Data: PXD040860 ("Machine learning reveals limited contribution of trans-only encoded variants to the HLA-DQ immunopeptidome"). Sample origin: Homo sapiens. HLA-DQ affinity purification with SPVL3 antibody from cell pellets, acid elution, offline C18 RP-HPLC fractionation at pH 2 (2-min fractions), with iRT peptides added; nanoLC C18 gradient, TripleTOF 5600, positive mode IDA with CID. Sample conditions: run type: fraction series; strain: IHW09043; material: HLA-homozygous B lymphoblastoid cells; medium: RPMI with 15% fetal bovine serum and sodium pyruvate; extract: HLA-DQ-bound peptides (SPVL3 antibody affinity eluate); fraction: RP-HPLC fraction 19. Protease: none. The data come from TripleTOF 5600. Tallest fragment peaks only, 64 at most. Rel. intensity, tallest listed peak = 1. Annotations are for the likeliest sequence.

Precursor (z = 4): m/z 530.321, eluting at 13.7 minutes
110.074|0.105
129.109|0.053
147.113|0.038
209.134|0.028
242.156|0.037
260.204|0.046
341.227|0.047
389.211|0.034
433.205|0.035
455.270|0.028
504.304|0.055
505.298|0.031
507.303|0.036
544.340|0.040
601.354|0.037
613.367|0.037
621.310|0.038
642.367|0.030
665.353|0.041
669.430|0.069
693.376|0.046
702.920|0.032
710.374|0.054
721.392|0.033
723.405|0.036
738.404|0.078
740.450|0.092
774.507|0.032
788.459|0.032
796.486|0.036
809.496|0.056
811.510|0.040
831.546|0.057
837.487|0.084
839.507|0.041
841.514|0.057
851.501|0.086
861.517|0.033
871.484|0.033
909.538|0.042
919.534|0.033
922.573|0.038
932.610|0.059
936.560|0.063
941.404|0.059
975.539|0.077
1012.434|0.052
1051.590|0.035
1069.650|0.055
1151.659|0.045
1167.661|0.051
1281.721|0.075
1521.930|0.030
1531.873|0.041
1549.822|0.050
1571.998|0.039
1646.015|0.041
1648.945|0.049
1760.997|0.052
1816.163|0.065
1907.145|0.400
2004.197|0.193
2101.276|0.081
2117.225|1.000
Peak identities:
  147.113 y1 +K
  774.507 y7
  831.546 y8 +G
  1069.650 y10 +HT
  702.920 y13²⁺ +HVV
  601.354 b5
  851.501 b7 +LH
  1151.659 y11-NH3
  110.074 immonium H
Match: LPPRHLHVVHTGKTSVVIK
Posterior probability: 0.90
Modified residues: none; Elemental formula: C97H164N30O23; Monoisotopic mass: 2117.2586 Da; Explained intensity: 11%; Protein match: Sortilin-related receptor (SORL1, Q92673); Organism: Homo sapiens; Measured neutral mass: 2117.255 Da